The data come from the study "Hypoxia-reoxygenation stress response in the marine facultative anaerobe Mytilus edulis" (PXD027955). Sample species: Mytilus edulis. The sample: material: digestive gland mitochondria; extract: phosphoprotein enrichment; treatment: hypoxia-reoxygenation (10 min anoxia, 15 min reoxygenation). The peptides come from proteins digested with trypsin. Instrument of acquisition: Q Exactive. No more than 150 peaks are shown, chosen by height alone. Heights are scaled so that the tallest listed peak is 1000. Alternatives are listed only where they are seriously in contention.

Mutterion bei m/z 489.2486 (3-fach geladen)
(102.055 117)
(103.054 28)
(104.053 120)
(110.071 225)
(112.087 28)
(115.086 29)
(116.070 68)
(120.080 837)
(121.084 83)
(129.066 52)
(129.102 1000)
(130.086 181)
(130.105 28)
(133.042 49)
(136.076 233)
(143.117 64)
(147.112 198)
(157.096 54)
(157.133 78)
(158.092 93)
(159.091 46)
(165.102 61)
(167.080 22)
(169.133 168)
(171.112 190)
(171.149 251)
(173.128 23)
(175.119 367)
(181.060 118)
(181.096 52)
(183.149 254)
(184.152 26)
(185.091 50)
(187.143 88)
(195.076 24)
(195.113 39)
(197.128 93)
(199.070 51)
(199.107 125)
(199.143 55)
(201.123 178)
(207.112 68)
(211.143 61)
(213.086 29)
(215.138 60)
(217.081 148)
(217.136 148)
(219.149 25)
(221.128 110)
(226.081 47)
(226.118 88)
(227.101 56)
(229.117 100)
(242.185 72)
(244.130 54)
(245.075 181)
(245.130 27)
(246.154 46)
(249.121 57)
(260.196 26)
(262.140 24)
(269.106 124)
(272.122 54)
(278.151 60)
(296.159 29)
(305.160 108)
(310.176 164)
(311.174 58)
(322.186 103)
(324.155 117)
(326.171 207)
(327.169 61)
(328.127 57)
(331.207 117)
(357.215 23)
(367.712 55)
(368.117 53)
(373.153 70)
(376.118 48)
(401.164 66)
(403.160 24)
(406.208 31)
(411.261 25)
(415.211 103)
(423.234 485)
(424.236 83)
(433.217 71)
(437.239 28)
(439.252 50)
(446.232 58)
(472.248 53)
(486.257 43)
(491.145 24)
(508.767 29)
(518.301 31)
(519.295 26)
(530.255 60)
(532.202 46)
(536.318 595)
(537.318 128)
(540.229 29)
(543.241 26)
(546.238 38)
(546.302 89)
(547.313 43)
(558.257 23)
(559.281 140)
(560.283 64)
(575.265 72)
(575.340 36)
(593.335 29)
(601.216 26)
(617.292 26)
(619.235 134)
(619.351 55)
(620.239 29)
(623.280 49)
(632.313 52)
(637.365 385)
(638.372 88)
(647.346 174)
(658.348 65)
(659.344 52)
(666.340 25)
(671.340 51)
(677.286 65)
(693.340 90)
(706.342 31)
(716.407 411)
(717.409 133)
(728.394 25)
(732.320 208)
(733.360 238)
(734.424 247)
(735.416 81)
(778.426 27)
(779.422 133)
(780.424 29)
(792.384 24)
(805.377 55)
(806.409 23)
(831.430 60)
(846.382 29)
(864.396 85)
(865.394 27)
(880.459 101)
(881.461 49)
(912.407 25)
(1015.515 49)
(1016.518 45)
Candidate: IKDEMDPTLTFR (very strong)
Formula: C64H104N16O21S; Monoisotopic mass: 1464.7283 Da; Mass error: -2.9 ppm; Matched intensity: 34%; Bond coverage: 10 of 11; Precursor neutral mass: 1464.724 Da; Residues the ladder does not order: I1-K2
Interpreted peaks:
- F immonium, 120.08
- y4, 536.32
- y3, 423.23
- y6-H2O, 716.41
- y5, 637.37
- y1, 175.12
- y6, 734.42
- b6, 732.32
- y6-H2O 13C, 717.41
- y4 13C, 537.32
- M immonium, 104.05
- E immonium, 102.06
- y2-NH3, 305.16
- y2, 322.19
- y1-NH3, 158.09
- y5 13C, 638.37
- F immonium 13C, 121.08
- y3 13C, 424.24
- b2, 242.19
- y7-H2O, 831.43
- y6 2+, 367.71
- y5-H2O, 619.35
- int DEM, 376.12
- b4, 486.26
- y3-NH3, 406.21
- R-NH3 immonium, 112.09
- y4-NH3, 519.30
- b5, 617.29
- b8-H2O, 912.41
- int DEMD, 491.15
- b3, 357.22
Further peaks fit a co-eluting peptide: VVPIDIANDPIKHDDYK (4+, m/z 488.76): y1 147.11, b2 199.14, y2 310.18, y4 540.23, y5 677.29, y6 805.38, y8 1015.52